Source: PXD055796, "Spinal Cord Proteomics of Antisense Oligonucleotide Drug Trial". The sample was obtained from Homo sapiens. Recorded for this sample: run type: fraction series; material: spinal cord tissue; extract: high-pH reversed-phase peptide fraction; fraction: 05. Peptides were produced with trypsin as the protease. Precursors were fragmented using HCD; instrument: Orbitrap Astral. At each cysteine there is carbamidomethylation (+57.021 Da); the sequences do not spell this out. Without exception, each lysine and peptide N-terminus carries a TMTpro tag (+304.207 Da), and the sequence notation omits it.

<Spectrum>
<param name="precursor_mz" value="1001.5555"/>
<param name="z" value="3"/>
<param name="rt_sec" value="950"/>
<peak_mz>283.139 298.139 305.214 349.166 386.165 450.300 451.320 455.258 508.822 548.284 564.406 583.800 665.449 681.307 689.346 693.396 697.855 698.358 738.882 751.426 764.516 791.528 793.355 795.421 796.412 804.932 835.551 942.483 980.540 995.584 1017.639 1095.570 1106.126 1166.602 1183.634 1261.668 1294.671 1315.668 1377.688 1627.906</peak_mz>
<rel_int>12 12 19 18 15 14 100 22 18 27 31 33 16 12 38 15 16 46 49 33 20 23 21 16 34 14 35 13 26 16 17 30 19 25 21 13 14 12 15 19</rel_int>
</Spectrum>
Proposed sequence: QTFDLADAQTVLALSECAVTLK, 99%
PTMs: only the fixed ones
Share of listed intensity explained: 42%
Source protein: Exportin-T (XPOT, O43592)
Residues: 884-905
Species: Homo sapiens
Observed mass: 3001.645 Da
Matched peaks: tag ion 305.214; internal ADAQ 386.165; y_1 451.320; y_2 564.406; y_3 665.449; y_4 764.516; b_4 796.412; y_5 835.551; b_6 980.540; y_6 995.584; b_7 1095.570; b_8 1166.602; b_9 1294.671; b_10-H2O 1377.688